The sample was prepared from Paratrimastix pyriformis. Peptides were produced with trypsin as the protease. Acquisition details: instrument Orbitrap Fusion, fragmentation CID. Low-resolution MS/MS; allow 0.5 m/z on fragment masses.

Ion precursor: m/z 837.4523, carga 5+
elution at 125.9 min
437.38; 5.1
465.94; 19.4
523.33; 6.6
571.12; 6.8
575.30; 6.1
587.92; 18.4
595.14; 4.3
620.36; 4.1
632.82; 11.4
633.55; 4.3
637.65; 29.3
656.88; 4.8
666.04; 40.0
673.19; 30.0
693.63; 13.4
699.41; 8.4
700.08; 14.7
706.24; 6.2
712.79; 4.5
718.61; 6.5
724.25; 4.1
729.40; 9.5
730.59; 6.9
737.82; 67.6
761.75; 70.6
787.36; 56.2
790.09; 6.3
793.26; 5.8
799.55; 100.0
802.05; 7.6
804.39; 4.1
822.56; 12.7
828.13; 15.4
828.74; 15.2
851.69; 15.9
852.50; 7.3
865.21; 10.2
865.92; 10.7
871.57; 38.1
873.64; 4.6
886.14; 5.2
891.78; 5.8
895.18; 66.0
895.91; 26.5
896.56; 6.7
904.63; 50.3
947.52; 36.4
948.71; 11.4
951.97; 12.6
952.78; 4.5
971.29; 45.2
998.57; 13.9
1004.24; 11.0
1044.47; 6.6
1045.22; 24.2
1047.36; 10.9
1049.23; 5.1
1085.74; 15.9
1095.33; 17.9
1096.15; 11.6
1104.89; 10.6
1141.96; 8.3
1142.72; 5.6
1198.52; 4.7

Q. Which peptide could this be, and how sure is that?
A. {"(tmt)-NLHLDDK(tmt)YPGVANVTGEISEVEAVEDGPRPFK(tmt)": "99%"}

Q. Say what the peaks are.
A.
mz,ion
620.36,y3
873.64,y5
437.38,y5 2+
465.94,y6 2+
587.92,y8 2+
637.65,y9 2+
673.19,y10 2+
851.69,y13 2+
895.18,y14 2+
1044.47,y17 2+
1095.33,y18 2+
822.56,b5
729.40,b8 2+
1141.96,b17 2+
761.75,b17 3+
799.55,b18 3+
904.63,b21 3+
947.52,b22 3+
971.29,b23 3+
1004.24,b24 3+
804.39,b5-H2O

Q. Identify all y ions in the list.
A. y3, y5, y6, y8, y9, y10, y13, y14, y17 and y18.